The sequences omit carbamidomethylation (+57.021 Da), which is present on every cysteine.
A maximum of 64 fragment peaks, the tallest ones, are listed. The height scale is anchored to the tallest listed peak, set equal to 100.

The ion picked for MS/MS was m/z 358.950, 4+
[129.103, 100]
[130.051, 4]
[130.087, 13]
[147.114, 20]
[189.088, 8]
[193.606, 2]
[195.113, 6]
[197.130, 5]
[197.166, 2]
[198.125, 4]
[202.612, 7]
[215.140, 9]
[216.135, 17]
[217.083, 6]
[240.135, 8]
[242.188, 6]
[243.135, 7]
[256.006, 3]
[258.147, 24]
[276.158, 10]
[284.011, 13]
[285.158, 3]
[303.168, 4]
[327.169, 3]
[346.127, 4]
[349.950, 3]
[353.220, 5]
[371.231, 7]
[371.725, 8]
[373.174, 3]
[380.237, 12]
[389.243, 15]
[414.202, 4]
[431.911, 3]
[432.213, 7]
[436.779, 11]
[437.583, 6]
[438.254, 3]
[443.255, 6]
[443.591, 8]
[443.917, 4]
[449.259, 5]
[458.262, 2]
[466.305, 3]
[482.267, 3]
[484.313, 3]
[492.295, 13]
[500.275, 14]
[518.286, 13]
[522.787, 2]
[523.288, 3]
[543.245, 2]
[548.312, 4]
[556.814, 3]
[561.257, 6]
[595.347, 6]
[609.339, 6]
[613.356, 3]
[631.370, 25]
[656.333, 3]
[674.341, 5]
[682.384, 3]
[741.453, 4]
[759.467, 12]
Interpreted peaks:
m/z 129.103: y1-H2O
m/z 631.370: y5
m/z 258.147: y2-H2O
m/z 147.114: y1
m/z 216.135: b2
m/z 389.243: y3
m/z 500.275: y4-H2O
m/z 518.286: y4
m/z 492.295: y8-H2O^2
m/z 130.087: y1-NH3
m/z 380.237: y6^2
m/z 759.467: y6
m/z 436.779: y7^2
m/z 276.158: y2
m/z 215.140: internal-EI-CO
m/z 189.088: internal-SE-CO
m/z 371.725: y6-NH3^2
m/z 371.231: y3-H2O
m/z 243.135: internal-EI
m/z 432.213: b4
m/z 217.083: internal-SE
m/z 561.257: b5
m/z 609.339: y10^2
m/z 242.188: internal-IK
m/z 449.259: y11^3
m/z 674.341: b6
m/z 198.125: b2-H2O
m/z 414.202: b4-H2O
m/z 303.168: b3
m/z 346.127: internal-SEE
m/z 741.453: y6-H2O
m/z 613.356: y5-H2O
m/z 556.814: y9-H2O^2
m/z 656.333: b6-H2O
m/z 484.313: internal-EIKI
m/z 285.158: b3-H2O
m/z 458.262: b8^2
m/z 543.245: b5-H2O
m/z 522.787: b9^2
Sequence: SKSEEIKIELEK (0.90)
Calculated monoisotopic mass: 1431.7821 Da | Protein: HAUS augmin-like complex subunit 1 (HAUS1, Q96CS2) | Location: 131-142 | Precursor neutral mass: 1431.771 Da | Order not shown by the fragments: none

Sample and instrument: Organism(s): Homo sapiens. Proteolysis was carried out with trypsin. Fragmentation used: HCD.